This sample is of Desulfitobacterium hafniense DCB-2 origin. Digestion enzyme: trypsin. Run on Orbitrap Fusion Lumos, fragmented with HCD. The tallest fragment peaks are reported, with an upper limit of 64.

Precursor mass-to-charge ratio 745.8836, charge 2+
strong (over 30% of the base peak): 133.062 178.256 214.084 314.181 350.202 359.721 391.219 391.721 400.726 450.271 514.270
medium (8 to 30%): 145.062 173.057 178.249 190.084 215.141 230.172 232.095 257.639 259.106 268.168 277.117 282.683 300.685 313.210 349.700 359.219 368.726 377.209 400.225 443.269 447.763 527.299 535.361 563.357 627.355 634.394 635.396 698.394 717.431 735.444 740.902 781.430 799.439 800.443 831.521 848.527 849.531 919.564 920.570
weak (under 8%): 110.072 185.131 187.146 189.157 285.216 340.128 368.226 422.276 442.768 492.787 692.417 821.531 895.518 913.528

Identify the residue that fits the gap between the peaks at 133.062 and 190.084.
Gap 57.022: glycine (G), residue mass 57.021.

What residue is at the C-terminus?
It is asparagine (N).

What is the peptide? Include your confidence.
1) [TMT6plex]-M[Oxidation]HLATLASGSSGN, probability 0.98

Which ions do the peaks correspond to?
514.270 b_2, 133.062 y_1, 214.084 internal SGS-H2O, 450.271 b_2-CH4SO, 735.444 b_5-CH4SO, 190.084 y_2, 698.394 b_4, 634.394 b_4-CH4SO, 563.357 b_3-CH4SO, 627.355 b_3, 799.439 b_5, 781.430 b_5-H2O, 447.763 b_6-H2O²⁺, 919.564 b_7-CH4SO, 377.209 b_1, 173.057 y_2-NH3, 230.172 whole tag, 277.117 y_3, 848.527 b_6-CH4SO, 232.095 internal SGS, 259.106 y_3-H2O, 110.072 H immonium

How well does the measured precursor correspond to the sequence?
The error is +8.6 ppm, given a calculated m/z of 745.8772.